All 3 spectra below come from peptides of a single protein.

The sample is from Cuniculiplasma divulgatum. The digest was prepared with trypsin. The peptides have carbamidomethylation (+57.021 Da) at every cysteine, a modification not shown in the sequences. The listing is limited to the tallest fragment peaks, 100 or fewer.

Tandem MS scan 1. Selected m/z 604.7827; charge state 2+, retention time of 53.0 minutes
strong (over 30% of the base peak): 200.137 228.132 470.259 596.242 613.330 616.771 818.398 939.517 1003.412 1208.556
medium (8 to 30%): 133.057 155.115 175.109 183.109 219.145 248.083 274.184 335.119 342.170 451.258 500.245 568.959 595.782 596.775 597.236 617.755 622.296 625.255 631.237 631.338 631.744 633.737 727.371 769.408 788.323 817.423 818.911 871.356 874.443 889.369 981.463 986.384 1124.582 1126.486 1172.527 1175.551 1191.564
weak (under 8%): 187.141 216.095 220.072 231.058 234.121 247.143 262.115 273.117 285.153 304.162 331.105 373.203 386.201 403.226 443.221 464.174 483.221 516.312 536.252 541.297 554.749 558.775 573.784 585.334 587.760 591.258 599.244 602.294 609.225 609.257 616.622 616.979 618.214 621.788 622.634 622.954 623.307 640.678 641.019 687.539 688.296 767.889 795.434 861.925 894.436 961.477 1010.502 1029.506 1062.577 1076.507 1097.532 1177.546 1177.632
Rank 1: NINTGINFSDN
Certainty: firm
Peaks accounted for:
a2 200.137
b2 228.132
y2-NH3 231.058
y2 248.083
int NTG 273.117
int GIN 285.153
y3 335.119
int INTG 386.201
b4 443.221
y4-H2O 464.174
b5-NH3 483.221
b5 500.245
a6 585.334
precursor-H2O++ 595.782
y5 596.242
b6 613.330
b7 727.371
b8 874.443
b9 961.477
b10 1076.507
precursor 1208.556

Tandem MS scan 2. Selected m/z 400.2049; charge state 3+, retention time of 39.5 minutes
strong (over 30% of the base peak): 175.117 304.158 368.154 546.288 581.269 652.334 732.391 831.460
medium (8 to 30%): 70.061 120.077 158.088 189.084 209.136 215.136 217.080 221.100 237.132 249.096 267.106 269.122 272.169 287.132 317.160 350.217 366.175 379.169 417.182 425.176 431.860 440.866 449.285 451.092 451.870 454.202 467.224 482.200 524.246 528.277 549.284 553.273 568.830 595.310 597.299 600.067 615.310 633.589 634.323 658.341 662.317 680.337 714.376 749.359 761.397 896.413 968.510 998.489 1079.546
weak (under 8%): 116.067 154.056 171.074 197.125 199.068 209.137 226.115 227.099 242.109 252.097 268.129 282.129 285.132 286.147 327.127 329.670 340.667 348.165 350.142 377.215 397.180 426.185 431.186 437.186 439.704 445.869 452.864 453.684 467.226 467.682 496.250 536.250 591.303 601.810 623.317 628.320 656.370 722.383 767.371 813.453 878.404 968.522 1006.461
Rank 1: TEHVVSEIER
Certainty: firm
Peaks accounted for:
y1 175.117
y2-H2O 286.147
y2-NH3 287.132
y2 304.158
y5++ 317.160
int EHV-H2O 348.165
b3-H2O 350.142
int EHV 366.175
b3 368.154
b4 467.226
y4-H2O 528.277
y4 546.288
y9++ 549.284
y5-H2O 615.310
y6-H2O 714.376
y6 732.391
y7-H2O 813.453
y7 831.460
y8 968.510
y9-H2O 1079.546

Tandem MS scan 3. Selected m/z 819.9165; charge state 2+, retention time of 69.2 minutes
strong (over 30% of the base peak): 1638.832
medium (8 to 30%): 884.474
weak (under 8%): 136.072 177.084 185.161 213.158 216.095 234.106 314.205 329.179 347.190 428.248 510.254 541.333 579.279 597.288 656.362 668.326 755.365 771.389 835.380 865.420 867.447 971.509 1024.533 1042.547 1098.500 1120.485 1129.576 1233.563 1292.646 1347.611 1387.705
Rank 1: LVTNLDDLSASYLGSA
Certainty: firm
Peaks accounted for:
y2 177.084
a2 185.161
b2 213.158
y3-H2O 216.095
y3 234.106
b3 314.205
y4-H2O 329.179
y4 347.190
b4 428.248
y5 510.254
b5 541.333
y6-H2O 579.279
y6 597.288
b6 656.362
y7 668.326
y8 755.365
b7 771.389
b8-NH3 867.447
b8 884.474
b9 971.509
b10-H2O 1024.533
b10 1042.547
y11 1098.500
b11 1129.576
b12 1292.646
b13-H2O 1387.705
precursor 1638.832

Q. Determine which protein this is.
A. Thermosome subunit alpha (CPM_1359, A0A1N5VEY8).

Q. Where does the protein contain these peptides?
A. LVTNLDDLSASYLGSA (329-344), TEHVVSEIER (377-386), NINTGINFSDN (471-481).

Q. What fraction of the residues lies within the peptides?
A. 37 of its 546 residues (7%).